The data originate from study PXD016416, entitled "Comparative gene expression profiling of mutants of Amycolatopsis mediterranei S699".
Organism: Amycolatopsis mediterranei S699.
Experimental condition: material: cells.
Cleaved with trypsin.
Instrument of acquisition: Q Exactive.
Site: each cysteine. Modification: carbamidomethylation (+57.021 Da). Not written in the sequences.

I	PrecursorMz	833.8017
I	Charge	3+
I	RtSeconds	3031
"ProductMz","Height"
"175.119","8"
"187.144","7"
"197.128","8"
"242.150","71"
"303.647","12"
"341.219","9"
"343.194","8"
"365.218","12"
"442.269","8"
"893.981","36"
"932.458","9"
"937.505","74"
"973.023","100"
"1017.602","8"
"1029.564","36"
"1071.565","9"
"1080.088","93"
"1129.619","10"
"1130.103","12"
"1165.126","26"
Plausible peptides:
1) AVAVTLASGSVGTRPDVPTIIEFAK: 0.90
PTMs: none
Chemical formula: C112H187N29O35
Monoisotopic mass: 2498.3744 Da
Matched intensity: 85%
Bonds covered: 8 of 24
Protein match: Cysteine desulfurase (RAM_01225, A0A9R0NQH3)
Location: 160-184
Taxon: Amycolatopsis mediterranei
Observed mass: 2498.383 Da
Peak annotations: internal-VP (197.128); b(3) (242.150); b(4) (341.219); y(3) (365.218); b(5) (442.269); y(17)^2+ (893.981); y(18)^2+ (937.505); y(19)^2+ (973.023); y(9) (1017.602); y(20)^2+ (1029.564); y(21)-NH3^2+ (1071.565); y(21)^2+ (1080.088); y(22)^2+ (1129.619)